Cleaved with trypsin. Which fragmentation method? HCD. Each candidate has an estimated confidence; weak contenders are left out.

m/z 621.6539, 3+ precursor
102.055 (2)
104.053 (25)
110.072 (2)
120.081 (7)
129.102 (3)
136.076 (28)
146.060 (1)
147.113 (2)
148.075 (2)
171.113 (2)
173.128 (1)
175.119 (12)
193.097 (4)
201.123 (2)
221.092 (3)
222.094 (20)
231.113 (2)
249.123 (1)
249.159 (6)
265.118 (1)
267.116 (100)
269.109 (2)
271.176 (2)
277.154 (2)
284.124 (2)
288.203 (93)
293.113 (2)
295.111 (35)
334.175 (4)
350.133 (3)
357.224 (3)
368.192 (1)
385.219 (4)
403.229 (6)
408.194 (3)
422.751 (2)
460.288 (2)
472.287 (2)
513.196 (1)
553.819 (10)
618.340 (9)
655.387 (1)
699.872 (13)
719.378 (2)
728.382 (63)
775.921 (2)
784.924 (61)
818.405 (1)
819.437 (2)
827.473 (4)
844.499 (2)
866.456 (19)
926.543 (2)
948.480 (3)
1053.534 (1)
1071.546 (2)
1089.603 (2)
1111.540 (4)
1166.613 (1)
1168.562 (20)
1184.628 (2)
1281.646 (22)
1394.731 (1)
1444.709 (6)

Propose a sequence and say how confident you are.
1) MYLGYEYVTAIRN(deam)LR (0.99)

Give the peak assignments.
imm(E) 102.055 | imm(M) 104.053 | imm(Y) 136.076 | int(LG) 171.113 | int(VT-CO) 173.128 | y1 175.119 | int(GY-CO) 193.097 | int(VT) 201.123 | int(GY) 221.092 | int(YL-CO) 249.159 | int(YE-CO) 265.118 | a2 267.116 | y2-NH3 271.176 | int(YL) 277.154 | y2 288.203 | int(YE) 293.113 | b2 295.111 | int(YLG) 334.175 | int(GYE) 350.133 | y3-H2O 385.219 | y3 403.229 | b3 408.194 | y7^2+ 422.751 | y8^2+ 472.287 | int(GYEY) 513.196 | y9^2+ 553.819 | y10^2+ 618.340 | y5-NH3 655.387 | y11^2+ 699.872 | y12-H2O^2+ 719.378 | y12^2+ 728.382 | y13-H2O^2+ 775.921 | y13^2+ 784.924 | y7-NH3 827.473 | y7 844.499 | y14^2+ 866.456 | y8-NH3 926.543 | y9-NH3 1089.603

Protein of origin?
Serotransferrin (TF, P02787), residues 332 to 346.